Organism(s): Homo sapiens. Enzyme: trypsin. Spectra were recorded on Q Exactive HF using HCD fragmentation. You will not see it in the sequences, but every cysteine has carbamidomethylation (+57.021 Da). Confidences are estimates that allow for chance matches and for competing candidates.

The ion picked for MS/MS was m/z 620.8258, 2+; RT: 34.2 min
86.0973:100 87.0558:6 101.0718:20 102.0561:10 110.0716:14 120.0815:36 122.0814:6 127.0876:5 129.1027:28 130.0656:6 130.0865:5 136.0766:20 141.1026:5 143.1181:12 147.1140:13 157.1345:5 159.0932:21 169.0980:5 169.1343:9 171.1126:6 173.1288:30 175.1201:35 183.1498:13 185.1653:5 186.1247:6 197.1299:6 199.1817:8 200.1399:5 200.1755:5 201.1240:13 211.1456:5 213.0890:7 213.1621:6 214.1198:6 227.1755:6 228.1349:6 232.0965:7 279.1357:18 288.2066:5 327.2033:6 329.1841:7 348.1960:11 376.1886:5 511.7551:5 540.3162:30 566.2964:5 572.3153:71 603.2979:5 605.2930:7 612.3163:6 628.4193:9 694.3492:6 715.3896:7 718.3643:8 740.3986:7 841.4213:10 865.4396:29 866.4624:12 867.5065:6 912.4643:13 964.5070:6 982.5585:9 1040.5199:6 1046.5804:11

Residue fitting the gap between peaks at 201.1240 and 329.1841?
The match is glutamine (Q): gap 128.0601, residue mass 128.0586.

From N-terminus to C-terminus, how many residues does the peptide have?
A total of 10 residues.

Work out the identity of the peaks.
175.1201 = y1, 288.2066 = y2, 566.2964 = y4, 694.3492 = y5, 841.4213 = y6, 912.4643 = y7, 1040.5199 = y8, 201.1240 = b2, 329.1841 = b3, 511.7551 = y8-H2O^2+, 173.1288 = a2, 612.3163 = precursor-NH3^2+, 86.0973 = imm L/I, 101.0718 = imm Q, 120.0815 = imm F, 136.0766 = imm Y

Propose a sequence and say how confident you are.
SLQAFQDYIR
Estimated probability: 99%

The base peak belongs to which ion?
The peak at m/z 86.0973 belongs to imm L/I, i.e. the immonium ion of leucine or isoleucine.